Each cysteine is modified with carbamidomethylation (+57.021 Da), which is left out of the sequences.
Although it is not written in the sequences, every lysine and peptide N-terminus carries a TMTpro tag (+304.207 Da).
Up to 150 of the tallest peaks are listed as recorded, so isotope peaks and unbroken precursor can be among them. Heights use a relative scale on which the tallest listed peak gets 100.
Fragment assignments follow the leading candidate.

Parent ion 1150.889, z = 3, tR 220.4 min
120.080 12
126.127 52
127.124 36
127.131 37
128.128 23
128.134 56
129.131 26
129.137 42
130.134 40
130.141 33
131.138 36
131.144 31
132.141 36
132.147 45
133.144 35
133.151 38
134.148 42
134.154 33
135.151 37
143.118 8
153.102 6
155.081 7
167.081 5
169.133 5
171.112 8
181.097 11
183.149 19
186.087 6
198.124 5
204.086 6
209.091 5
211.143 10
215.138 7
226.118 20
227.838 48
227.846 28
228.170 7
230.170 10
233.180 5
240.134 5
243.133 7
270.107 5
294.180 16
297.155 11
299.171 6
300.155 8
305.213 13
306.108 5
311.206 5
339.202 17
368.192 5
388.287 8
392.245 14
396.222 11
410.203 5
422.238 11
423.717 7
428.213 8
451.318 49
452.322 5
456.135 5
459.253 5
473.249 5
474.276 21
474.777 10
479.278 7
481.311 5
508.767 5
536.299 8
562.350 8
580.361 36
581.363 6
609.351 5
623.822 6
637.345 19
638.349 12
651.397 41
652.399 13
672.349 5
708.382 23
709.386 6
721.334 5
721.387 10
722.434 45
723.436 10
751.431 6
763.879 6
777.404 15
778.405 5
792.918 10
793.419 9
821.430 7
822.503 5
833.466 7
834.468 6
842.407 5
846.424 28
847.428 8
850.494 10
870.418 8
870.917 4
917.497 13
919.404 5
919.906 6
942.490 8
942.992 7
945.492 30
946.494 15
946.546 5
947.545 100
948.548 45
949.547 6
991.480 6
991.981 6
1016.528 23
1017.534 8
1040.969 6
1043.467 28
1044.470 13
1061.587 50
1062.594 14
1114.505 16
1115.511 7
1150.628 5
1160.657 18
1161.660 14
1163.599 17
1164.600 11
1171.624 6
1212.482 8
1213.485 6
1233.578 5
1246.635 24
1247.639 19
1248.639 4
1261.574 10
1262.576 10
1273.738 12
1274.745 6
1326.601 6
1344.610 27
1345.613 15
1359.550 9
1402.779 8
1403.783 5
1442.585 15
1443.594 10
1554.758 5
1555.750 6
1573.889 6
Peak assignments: 451.318 [y1], 580.361 [y2], 651.397 [y3], 722.434 [y4], 850.494 [y5], 947.545 [y6], 474.276 [y6++], 1061.587 [y7], 1160.657 [y8], 1273.738 [y9], 1402.779 [y10], 392.245 [b1], 479.278 [b2], 536.299 [b3], 637.345 [b4], 708.382 [b5], 1212.482 [b9], 1359.550 [b10], 562.350 [y2-H2O], 833.466 [y5-NH3], 777.404 [b6-H3PO4], 1043.467 [b8-H3PO4], 1114.505 [b9-H3PO4], 1261.574 [b10-H3PO4], 1442.585 [b11-H3PO4], 609.351 [a4], 143.118 [internal VA-CO], 171.112 [internal VA], 183.149 [internal PL-CO], 186.087 [internal QG], 198.124 [internal PQ-CO], 211.143 [internal PL], 215.138 [internal LE-CO], 226.118 [internal PQ], 243.133 [internal LE], 297.155 [internal PQA], 299.171 [internal LQG], 300.155 [internal GLE], 339.202 [internal PLQ], 368.192 [internal PQAA], 396.222 [internal PLQG], 428.213 [internal QGLE], 638.349 [internal PLQGLE], 120.080 [immonium F], 305.213 [whole tag], 126.127 [reporter], 127.124 [reporter], 127.131 [reporter], 128.128 [reporter], 128.134 [reporter], 129.131 [reporter], 129.137 [reporter], 130.134 [reporter], 130.141 [reporter], 131.138 [reporter], 131.144 [reporter], 132.141 [reporter], 132.147 [reporter], 133.144 [reporter], 133.151 [reporter], 134.148 [reporter], 134.154 [reporter], 135.151 [reporter], 452.322 [y1 isotope], 474.777 [y6++ isotope], 581.363 [y2 isotope], 652.399 [y3 isotope], 709.386 [b5 isotope], 723.436 [y4 isotope], 778.405 [b6-H3PO4 isotope], 834.468 [y5-NH3 isotope], 948.548 [y6 isotope], 949.547 [y6 2nd isotope], 1044.470 [b8-H3PO4 isotope], 1062.594 [y7 isotope], 1115.511 [b9-H3PO4 isotope], 1161.660 [y8 isotope], 1213.485 [b9 isotope], 1262.576 [b10-H3PO4 isotope], 1274.745 [y9 isotope], 1403.783 [y10 isotope], 1443.594 [b11-H3PO4 isotope]
Top hit: SSGTAS[+79.9663]S[+79.9663]VAFT[+79.9663]PLQGLEIVNPQAAEK
Confidence: 98%
Molecular formula: C129[13C]14H237N32[15N]4O55P3
Monoisotopic mass: 3449.6419 Da
Intensity explained: 72%
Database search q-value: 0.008
Organism: Homo sapiens
Measured neutral mass: 3449.645 Da
Stretches of unproven order: S6-A9, T11-L16

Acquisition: The sample under study is from Homo sapiens. Protease for the digest: trypsin. MS/MS fragmentation: HCD.